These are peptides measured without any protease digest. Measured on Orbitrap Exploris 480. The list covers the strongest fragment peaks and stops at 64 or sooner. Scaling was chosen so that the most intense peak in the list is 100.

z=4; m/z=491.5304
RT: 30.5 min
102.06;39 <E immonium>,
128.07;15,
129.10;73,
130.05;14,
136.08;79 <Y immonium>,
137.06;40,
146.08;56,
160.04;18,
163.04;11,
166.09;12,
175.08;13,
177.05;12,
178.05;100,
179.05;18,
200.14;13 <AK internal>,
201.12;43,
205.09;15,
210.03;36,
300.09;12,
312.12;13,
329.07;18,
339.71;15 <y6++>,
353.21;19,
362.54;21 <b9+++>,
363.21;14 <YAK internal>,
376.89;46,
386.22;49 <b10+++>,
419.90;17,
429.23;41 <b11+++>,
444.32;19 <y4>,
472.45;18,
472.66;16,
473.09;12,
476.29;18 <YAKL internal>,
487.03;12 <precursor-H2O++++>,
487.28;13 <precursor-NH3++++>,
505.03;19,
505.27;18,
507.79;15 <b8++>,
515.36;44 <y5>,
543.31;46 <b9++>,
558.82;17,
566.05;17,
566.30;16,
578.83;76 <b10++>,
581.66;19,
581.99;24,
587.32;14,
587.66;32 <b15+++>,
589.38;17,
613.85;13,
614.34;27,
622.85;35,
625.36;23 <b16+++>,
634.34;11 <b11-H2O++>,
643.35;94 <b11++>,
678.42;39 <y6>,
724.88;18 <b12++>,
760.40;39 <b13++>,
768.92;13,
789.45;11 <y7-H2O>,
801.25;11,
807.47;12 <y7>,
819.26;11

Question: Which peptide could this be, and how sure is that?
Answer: RTKKNKEEAAEYAKLLA
Posterior probability: 0.99

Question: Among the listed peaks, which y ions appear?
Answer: y4, y5, y6 and y7.